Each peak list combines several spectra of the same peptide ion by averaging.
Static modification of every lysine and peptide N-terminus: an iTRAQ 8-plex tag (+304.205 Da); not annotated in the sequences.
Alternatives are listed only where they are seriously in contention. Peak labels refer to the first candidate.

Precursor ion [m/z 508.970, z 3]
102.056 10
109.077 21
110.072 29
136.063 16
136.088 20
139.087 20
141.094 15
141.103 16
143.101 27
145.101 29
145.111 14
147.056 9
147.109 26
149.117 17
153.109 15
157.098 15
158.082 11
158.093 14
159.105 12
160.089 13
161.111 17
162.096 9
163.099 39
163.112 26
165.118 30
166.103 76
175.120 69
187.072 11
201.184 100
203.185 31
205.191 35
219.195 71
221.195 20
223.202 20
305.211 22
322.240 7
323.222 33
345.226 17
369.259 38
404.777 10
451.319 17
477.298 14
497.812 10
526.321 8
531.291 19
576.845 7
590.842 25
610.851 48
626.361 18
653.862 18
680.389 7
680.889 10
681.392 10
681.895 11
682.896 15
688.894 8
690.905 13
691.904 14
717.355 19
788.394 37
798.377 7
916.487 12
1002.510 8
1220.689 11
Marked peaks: 175.120: y1 +R, 345.226: y3 +AV, 531.291: y5 +GE, 717.355: y7 +GE, 788.394: y8 +A, 369.259: b1 2+ +K, 404.777: b2 2+ +A, 497.812: b4 2+ +GE, 526.321: b5 2+ +G, 590.842: b6 2+ +E, 626.361: b7 2+ +A, 158.093: y1-NH3, 102.056: imm E, 305.211: intact tag
First choice: KAGEGEAVR
Confidence in the match: 0.99
Chemical formula: C51[13C]14H113N19[15N]2O20
Theoretical neutral mass: 1523.8881 Da
Bonds covered: 7 of 8
Taxon: Escherichia coli

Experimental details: Biological source: Escherichia coli. Fragmentation mode: HCD.